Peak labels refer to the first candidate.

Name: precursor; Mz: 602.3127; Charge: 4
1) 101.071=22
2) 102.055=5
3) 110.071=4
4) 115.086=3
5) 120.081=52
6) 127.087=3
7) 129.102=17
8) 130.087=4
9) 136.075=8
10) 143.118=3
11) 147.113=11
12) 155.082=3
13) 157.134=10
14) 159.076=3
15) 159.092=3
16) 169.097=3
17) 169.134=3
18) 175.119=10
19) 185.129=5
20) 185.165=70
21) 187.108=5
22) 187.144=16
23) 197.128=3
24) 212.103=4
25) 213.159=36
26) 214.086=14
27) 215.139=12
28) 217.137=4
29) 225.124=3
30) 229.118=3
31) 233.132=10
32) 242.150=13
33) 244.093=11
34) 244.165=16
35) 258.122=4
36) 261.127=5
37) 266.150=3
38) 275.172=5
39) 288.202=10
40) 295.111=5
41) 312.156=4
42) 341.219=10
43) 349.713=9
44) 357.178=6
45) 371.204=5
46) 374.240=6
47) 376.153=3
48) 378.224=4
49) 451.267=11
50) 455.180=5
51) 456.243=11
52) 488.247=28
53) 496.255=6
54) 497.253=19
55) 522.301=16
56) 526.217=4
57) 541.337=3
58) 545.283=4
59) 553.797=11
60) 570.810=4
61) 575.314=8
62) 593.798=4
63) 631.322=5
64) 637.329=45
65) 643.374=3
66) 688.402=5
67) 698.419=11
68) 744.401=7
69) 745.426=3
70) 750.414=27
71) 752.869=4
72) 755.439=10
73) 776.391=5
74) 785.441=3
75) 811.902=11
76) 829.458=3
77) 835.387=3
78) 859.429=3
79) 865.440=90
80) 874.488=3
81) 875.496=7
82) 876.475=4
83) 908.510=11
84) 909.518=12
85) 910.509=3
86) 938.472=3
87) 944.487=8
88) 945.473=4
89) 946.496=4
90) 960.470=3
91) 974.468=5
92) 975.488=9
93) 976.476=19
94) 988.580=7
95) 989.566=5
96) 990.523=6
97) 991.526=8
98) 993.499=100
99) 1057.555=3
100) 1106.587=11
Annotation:
mz,ion
102.06,imm E
120.08,imm F
129.10,y1-H2O
130.09,y1-NH3
136.08,imm Y
147.11,y1
187.11,a2
244.17,y5++
275.17,y3
349.71,y7++
371.20,b3
374.24,y4
378.22,y8++
631.32,b5
698.42,y7
744.40,b6
752.87,b13++
755.44,y8
859.43,b7
960.47,b17++
974.47,b8
What it could be:
1. DVRPYIDDKSVESFGPNLVGAK (confidence 50%)
2. DVRPYLDDKSVESFGPNLVGAK (confidence 50%)
Mass alone cannot separate the I and L versions.

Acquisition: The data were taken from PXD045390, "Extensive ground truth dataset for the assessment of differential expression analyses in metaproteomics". The protein sample was treated with trypsin for digestion. The peptide ions were fragmented by HCD; the mass spectrometer was Orbitrap Exploris 480.